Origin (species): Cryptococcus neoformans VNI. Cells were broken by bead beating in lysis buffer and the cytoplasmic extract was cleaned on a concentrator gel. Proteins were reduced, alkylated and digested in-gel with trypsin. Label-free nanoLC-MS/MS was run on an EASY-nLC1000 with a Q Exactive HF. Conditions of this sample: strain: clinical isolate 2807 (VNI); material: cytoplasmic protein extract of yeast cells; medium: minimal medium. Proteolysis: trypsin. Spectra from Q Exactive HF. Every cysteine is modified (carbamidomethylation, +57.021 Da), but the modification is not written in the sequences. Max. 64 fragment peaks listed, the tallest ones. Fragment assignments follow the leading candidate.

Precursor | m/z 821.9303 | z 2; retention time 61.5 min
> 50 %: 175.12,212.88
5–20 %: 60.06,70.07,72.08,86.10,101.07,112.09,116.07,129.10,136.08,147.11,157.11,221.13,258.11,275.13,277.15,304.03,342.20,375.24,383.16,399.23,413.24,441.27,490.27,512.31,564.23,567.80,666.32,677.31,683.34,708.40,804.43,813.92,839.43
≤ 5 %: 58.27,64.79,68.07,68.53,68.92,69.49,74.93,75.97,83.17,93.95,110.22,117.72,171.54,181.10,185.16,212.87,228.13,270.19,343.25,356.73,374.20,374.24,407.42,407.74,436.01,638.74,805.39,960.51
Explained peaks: 70.07 is Imm-P; 72.08 is Imm-V; 86.10 is Imm-L/I; 101.07 is Imm-Q; 112.09 is Imm-R-NH3; 136.08 is Imm-Y; 157.11 is y1-H2O; 175.12 is y1; 270.19 is b2; 399.23 is b3; 512.31 is b4; 666.32 is y6-NH3; 683.34 is y6; 804.43 is b6; 839.43 is y8; 960.51 is b8
Proposed peptide: RLELYEGVPPAQDR (prob. 90%)
Molecular formula: C72H115N21O23; Calculated monoisotopic mass: 1641.8475 Da; Bond coverage: 6 of 13; Measured neutral mass: 1641.846 Da; Stretches of unproven order: R1-L2, Y5-E6, G7-V8, P9-D13